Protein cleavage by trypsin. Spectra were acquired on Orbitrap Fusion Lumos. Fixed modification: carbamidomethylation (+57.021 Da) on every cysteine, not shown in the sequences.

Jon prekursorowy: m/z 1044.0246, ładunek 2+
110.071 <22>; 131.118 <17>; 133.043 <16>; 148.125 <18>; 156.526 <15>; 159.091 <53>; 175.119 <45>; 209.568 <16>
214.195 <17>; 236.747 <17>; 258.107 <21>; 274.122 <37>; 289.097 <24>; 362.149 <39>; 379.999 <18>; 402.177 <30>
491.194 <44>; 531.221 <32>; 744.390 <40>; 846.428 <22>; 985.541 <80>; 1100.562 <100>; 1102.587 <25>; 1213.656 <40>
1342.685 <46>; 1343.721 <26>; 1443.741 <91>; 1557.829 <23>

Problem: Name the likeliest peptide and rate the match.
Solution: {"LCQELTEIDQLAQQLER": "99%"}

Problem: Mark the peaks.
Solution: imm(C(cam)) (133.043) | y_1 (175.119) | internal QE (258.107) | b_2 (274.122) | internal CQ (289.097) | b_3 (402.177) | b_4 (531.221) | y_6 (744.390) | y_8 (985.541) | y_9 (1100.562) | y_10 (1213.656) | y_11 (1342.685) | y_12 (1443.741)

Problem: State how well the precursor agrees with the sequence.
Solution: m/z calculated: 1044.0255. Resulting error: -0.9 ppm.

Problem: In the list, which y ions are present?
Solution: y1, y6, y8, y9, y10, y11 and y12.